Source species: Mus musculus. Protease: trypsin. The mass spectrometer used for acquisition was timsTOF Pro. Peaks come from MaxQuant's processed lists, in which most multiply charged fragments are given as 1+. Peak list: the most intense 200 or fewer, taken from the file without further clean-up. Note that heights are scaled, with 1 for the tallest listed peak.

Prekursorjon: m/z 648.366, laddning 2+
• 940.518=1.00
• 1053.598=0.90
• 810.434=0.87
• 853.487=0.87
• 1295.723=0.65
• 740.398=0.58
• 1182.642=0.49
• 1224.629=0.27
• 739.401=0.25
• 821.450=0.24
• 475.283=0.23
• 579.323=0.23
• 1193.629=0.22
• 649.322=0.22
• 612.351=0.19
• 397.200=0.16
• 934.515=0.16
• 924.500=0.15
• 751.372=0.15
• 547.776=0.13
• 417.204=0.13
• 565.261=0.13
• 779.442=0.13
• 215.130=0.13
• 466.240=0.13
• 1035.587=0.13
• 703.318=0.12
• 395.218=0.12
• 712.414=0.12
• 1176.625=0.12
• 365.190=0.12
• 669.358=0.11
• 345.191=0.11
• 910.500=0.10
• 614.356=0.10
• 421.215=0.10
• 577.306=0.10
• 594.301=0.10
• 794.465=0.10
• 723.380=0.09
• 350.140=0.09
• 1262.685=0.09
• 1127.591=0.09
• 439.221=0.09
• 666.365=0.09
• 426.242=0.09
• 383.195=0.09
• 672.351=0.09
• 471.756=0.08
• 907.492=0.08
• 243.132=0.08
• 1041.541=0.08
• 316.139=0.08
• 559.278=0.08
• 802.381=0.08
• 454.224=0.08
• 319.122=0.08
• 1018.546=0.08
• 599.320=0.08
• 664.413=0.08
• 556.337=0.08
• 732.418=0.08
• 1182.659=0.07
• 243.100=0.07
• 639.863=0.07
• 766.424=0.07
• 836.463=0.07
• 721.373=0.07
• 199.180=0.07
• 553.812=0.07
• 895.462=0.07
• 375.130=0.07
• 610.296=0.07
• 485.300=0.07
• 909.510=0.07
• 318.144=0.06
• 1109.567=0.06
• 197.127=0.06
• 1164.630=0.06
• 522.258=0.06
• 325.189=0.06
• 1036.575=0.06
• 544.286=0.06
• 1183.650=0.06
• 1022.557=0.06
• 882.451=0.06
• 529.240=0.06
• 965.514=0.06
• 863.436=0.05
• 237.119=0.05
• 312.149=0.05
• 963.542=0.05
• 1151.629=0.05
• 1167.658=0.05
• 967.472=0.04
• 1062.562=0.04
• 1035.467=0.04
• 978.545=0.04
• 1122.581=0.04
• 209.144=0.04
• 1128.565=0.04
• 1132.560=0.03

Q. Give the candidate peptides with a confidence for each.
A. LELSLQHLSQK 99%

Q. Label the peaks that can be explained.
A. 475.283 = y(4), 612.351 = y(5) +H, 740.398 = y(6) +Q, 853.487 = y(7) +L, 940.518 = y(8) +S, 1053.598 = y(9) +L, 1182.642 = y(10) +E, 243.132 = b(2) +LE, 556.337 = b(5) +LSL, 821.450 = b(7) +QH, 934.515 = b(8) +L, 723.380 = y(6)-NH3, 836.463 = y(7)-NH3, 1035.587 = y(9)-H2O, 1036.575 = y(9)-NH3, 1164.630 = y(10)-H2O, 639.863 = prec-NH3 2+, 1295.723 = prec, 466.240 = internal-SLQH, 1183.650 = y(10) M+1